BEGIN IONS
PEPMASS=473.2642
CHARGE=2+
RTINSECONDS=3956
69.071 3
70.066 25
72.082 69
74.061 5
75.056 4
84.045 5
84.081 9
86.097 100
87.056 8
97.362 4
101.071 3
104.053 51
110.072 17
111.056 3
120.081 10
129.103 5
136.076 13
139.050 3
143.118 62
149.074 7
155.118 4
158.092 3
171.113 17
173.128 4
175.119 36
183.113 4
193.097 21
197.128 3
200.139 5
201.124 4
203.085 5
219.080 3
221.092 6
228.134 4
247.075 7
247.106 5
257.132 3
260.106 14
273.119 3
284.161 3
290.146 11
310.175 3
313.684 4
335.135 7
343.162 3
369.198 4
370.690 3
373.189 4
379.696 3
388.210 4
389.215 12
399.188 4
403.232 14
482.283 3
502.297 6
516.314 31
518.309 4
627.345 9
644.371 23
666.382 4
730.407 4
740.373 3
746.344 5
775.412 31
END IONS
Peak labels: 175.12 [y1], 290.15 [y2], 403.23 [y3], 516.31 [y4], 644.37 [y5], 775.41 [y6], 388.21 [y6 2+], 171.11 [b2], 158.09 [y1-NH3], 273.12 [y2-NH3], 627.35 [y5-NH3], 313.68 [y5-H2O 2+], 379.70 [y6-NH3 2+], 143.12 [a2], 260.11 [int MQ], 373.19 [int IMQ], 84.05 [imm Q-NH3], 86.10 [imm L/I], 101.07 [imm Q], 104.05 [imm M]
Leading candidate: GIMQLIDR
Confidence in the match: 0.99
Modifications: none
Elemental formula: C40H72N12O12S
Precursor mass error: +2.7 ppm
Explained intensity: 56%
Protein match: PfkB domain protein (Pden_2872, A1B612)
Position in protein: 33-40
Order not fixed by the main ion series: G1-I2

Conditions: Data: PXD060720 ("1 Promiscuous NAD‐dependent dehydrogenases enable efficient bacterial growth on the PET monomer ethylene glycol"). Sample origin: Paracoccus denitrificans SD1. Conditions of this sample: material: cells. Digest: trypsin. Fragmentation was carried out by HCD, with Orbitrap Exploris 480 as the instrument.